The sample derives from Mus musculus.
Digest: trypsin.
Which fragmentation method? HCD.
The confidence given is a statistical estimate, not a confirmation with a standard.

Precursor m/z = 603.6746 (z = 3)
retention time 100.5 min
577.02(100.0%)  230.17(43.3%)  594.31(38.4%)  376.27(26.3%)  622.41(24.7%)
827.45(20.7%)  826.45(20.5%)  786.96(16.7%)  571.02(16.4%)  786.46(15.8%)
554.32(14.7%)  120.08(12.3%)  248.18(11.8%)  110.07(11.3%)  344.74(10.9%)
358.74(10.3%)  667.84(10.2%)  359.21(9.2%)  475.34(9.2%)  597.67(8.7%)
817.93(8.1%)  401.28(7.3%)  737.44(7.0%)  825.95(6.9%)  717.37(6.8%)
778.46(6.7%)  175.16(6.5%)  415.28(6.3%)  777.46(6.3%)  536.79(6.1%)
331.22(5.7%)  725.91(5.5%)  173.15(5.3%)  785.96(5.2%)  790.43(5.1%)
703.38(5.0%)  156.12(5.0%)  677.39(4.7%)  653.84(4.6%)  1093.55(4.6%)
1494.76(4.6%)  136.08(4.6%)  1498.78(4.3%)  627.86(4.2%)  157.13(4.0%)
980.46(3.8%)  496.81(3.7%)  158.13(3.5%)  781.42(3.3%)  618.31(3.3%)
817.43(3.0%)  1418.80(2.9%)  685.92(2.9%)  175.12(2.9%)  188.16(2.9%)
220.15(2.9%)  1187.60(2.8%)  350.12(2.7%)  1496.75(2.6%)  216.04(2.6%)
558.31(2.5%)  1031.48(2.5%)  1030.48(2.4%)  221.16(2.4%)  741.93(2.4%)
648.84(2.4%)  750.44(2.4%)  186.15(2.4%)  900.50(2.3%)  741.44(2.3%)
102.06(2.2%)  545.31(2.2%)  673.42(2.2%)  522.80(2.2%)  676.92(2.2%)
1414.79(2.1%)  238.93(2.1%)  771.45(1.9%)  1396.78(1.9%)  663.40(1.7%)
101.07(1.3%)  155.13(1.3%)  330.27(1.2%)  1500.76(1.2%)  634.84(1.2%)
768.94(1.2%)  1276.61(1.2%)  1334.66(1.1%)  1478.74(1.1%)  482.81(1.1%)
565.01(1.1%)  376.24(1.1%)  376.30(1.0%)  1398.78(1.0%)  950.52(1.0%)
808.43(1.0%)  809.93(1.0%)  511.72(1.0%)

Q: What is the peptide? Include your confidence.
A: (+229.16)-EK(+229.16)LY(+79.97)DFVK(+229.16)
Estimated probability: 99%
Other possibilities: none

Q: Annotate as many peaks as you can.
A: 102.06 = immonium E | 120.08 = immonium F | 136.08 = immonium Y | 216.04 = immonium Y(ph) | 230.17 = intact tag | 331.22 = a1 | 358.74 = b2^2 | 359.21 = b1 | 376.27 = y1 | 415.28 = b3^2 | 475.34 = y2 | 536.79 = b4^2 | 571.02 = precursor-H3PO4^3 | 594.31 = b5^2 | 597.67 = precursor-H2O^3 | 622.41 = y3 | 667.84 = b6^2 | 717.37 = b7^2 | 725.91 = y7^2 | 737.44 = y4 | 980.46 = y5 | 1093.55 = y6 | 1187.60 = b5

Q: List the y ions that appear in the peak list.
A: y1, y2, y3, y4, y5, y6 and y7.

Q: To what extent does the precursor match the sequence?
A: From the calculated m/z, 603.6771, an error of -4.1 ppm follows.